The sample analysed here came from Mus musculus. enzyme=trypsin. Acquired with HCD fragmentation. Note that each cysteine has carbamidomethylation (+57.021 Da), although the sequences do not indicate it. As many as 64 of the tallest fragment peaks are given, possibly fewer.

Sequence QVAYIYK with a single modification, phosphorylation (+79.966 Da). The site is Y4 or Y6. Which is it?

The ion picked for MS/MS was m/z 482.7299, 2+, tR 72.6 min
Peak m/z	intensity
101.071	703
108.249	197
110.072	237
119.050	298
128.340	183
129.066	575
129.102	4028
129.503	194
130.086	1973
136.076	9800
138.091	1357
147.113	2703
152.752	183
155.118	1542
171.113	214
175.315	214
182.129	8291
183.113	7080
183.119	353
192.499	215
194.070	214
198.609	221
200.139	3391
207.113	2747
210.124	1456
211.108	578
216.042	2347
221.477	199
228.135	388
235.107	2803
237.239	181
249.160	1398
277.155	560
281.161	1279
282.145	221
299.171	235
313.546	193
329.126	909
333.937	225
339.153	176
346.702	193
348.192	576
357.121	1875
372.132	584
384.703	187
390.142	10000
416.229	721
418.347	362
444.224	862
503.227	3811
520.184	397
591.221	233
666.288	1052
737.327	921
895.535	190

Result: site Y6, QVAYIY(ph)K. The assignment to Y6 agrees with y2 at 390.142 and y3 at 503.227, while the assignment to Y4 does not.

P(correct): 99%
Fragment annotation:
- y2, 390.14
- imm. Y, 136.08
- y1-H2O, 129.10
- y3, 503.23
- a2, 200.14
- internal AY, 235.11
- internal AY-CO, 207.11
- y1, 147.11
- imm. Y(ph), 216.04
- y1-NH3, 130.09
- internal IY(ph), 357.12
- b2-H2O, 210.12
- internal YI-CO, 249.16
- b3-H2O, 281.16
- y4, 666.29
- y5, 737.33
- internal IY(ph)-CO, 329.13
- b4-H2O, 444.22
- a1, 101.07
- y2-H2O, 372.13
- b2-NH3, 211.11
- internal AYI, 348.19
- internal YI, 277.16
- internal YIY(ph), 520.18
- b2, 228.14
- b3, 299.17
- internal AYIY(ph), 591.22
- b3-NH3, 282.15
- internal VA, 171.11